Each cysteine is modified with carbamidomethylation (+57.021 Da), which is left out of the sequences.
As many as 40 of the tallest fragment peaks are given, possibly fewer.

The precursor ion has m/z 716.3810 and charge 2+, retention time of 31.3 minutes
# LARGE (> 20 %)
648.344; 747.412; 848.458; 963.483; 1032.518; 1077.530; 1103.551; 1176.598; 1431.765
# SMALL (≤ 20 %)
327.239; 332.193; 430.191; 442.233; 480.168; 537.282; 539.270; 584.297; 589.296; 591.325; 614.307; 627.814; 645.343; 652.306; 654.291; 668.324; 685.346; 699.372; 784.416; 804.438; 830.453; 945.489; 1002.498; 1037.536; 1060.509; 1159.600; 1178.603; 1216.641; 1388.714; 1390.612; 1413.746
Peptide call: AALVNDTVGTLMAR
Estimated confidence: 0.99
Runners-up: none found
Mods: none | Backbone bonds with an ion: 8 of 13 | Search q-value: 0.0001 | Measured neutral mass: 1430.747 Da | Specificity: one end was not made by the enzyme | Order not fixed by the main ion series: T10-R14
Ion assignments: {"VNDT internal": 430.191, "y_10++": 539.270, "b_6": 584.297, "y_5": 591.325, "y_12++": 645.343, "y_6": 648.344, "b_7-NH3": 668.324, "b_7": 685.346, "y_7": 747.412, "b_8": 784.416, "y_8-H2O": 830.453, "y_8": 848.458, "y_9-H2O": 945.489, "y_9": 963.483, "y_10-NH3": 1060.509, "y_10": 1077.530, "y_11": 1176.598}

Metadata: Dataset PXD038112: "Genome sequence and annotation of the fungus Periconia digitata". The material is from Periconia digitata. Experimental condition: strain: Y3 (CNCM I-4278); material: mycelium. The protein sample was treated with trypsin for digestion. The instrument was timsTOF Pro.